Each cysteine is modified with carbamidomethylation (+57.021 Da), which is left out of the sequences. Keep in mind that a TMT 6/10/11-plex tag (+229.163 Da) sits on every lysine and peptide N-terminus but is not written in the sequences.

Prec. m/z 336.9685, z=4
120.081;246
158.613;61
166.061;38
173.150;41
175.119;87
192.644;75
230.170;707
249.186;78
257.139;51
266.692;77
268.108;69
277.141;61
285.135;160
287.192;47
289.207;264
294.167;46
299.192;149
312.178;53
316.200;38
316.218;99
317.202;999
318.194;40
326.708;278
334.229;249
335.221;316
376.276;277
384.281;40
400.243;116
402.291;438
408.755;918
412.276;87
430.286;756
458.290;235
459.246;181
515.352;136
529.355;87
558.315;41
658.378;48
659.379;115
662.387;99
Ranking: {"SIVFHRK": 0.99}
Modifications: only the fixed ones | Monoisotopic mass: 1343.8443 Da | Backbone bonds with an ion: 6 of 6 | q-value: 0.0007 | Protein match: GTP-binding nuclear protein Ran (RAN, P62826) | Residues: 135-141 | Observed mass: 1343.845 Da | Order taken from the database: none
Peak assignments:
120.081 → immonium F
230.170 → intact tag
257.139 → internal FH-CO
266.692 → y2++
285.135 → internal FH
289.207 → a1
294.167 → internal HR
317.202 → b1
326.708 → y3-NH3++
335.221 → y3++
376.276 → y1
400.243 → y4-NH3++
402.291 → a2
408.755 → y4++
412.276 → b2-H2O
430.286 → b2
458.290 → y5++
515.352 → y2-NH3
529.355 → b3

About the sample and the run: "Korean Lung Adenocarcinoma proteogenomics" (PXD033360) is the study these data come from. Biological source: Homo sapiens. Peptides were produced with trypsin as the protease. Which instrument and fragmentation? Q Exactive and HCD.